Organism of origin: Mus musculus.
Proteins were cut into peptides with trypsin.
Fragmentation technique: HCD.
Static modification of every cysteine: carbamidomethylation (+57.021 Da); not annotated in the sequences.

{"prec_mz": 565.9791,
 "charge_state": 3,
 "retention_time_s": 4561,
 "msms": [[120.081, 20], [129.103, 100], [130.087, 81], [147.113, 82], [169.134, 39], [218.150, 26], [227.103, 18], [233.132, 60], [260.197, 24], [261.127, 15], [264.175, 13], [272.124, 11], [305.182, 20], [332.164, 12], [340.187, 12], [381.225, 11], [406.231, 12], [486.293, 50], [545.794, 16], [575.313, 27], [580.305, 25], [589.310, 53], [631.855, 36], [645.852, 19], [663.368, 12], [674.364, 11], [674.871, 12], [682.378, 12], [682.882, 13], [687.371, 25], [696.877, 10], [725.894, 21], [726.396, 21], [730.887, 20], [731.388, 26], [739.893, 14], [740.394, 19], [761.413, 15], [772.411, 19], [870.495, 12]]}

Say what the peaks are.
147.113 y(1) +K
218.150 y(2) +A
305.182 y(3) +S
406.231 y(4) +T
663.368 y(7) +GSI
545.794 b(9)++
589.310 b(10)++ +S
645.852 b(11)++ +I
739.893 b(13)++ +TS
129.103 y(1)-H2O
130.087 y(1)-NH3
772.411 b(6)-NH3
580.305 b(10)-H2O++
687.371 b(12)-H2O++
730.887 b(13)-H2O++
120.081 imm(F)
731.388 b(13)-H2O++ 13C
740.394 b(13)++ 13C

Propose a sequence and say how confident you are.
LRREFSPFGSITSAK
Confidence: 99%

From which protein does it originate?
Polyadenylate-binding protein (Pabpc4, Q6PHQ9), residues 310 to 324.

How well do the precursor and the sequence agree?
Against the calculated m/z of 565.9774, the error is +3.0 ppm.